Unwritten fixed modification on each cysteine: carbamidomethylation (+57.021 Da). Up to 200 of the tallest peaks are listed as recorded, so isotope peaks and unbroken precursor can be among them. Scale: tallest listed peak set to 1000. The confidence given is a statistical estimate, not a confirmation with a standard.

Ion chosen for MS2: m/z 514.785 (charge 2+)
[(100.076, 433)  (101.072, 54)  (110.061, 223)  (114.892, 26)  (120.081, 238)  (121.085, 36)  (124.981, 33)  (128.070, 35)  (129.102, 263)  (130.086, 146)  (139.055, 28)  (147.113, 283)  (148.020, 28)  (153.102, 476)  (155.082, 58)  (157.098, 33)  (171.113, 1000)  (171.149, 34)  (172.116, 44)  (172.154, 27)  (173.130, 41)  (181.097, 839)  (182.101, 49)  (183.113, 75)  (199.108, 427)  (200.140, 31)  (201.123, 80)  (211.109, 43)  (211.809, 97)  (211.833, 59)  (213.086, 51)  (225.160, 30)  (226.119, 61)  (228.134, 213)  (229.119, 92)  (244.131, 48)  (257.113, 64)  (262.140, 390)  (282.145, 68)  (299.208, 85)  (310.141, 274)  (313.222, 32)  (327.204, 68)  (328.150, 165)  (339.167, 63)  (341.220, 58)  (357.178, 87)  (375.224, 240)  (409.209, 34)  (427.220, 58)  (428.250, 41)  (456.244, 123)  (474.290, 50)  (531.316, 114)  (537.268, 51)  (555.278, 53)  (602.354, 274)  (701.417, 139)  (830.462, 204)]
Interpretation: [Delta:H(2)C(2)]-ATEVAGVIDK, probability 85%; other, probability 15%
Source protein: H-NS histone family protein (H16_B2256, Q0JYY6)
Species: Cupriavidus necator
Precursor neutral mass: 1027.555 Da
Peak assignments: 171.113 a2, 181.097 b2-H2O, 199.108 b2, 262.140 y2, 147.113 y1, 310.141 b3-H2O, 602.354 y6, 129.102 y1-H2O, 375.224 y3, 228.134 internal VAG, 830.462 y8, 328.150 b3, 130.086 y1-NH3, 701.417 y7, 531.316 y5, 229.119 internal EV, 357.178 internal EVAG, 201.123 internal EV-CO, 327.204 internal VAGV, 427.220 b4, 341.220 internal AGVI, 555.278 b6, 537.268 b6-H2O, 474.290 y4, 182.101 b2-H2O iso1, 244.131 y2-H2O, 172.116 a2 iso1, 211.109 internal EV-H2O, 409.209 b4-H2O, 157.098 internal GV

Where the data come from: The sample under study is from Cupriavidus necator H16. Conditions of this sample: strain: Re2058/pCB113 (derived from H16); material: promoter pull-down eluate from crude protein extract; medium: mineral salts medium with canola oil and urea; treatment: promoter DNA pull-down. The protease used was trypsin. Measured on Q Exactive HF. Note that fragments of known charge are reported as if singly charged.